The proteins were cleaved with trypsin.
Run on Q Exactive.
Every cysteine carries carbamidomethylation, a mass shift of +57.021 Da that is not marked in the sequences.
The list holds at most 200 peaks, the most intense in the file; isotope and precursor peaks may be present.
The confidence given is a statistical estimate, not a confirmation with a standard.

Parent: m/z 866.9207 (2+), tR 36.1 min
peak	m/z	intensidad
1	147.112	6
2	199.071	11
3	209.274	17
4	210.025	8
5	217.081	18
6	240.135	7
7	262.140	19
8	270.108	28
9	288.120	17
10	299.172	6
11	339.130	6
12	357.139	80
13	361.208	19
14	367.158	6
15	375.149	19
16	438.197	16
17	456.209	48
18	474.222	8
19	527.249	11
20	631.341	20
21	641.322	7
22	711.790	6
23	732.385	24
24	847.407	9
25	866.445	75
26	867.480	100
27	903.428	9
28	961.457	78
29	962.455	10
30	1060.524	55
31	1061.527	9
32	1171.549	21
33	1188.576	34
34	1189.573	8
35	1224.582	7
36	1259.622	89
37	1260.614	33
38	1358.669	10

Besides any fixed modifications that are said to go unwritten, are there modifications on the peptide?
No, nothing to report.

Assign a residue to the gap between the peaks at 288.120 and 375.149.
Delta = 87.029; match: serine (S) (residue mass 87.032).

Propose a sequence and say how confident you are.
DTASVAQVNDTGGGVVDK, probability 0.99

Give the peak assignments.
y1 147.112; b2-18 199.071; b2 217.081; y2 262.140; b3-18 270.108; b3 288.120; int(VAQ) 299.172; b4-18 357.139; y3 361.208; b4 375.149; b5-18 456.209; b5 474.222; b6-18 527.249; y7 631.341; y8 732.385; y9 847.407; y10 961.457; y10 isotope 962.455; y11 1060.524; y11 isotope 1061.527; y12-17 1171.549; y12 1188.576; y12 isotope 1189.573; y13 1259.622

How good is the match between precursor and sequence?
Error in ppm: -0.4 (calculated m/z 866.9210).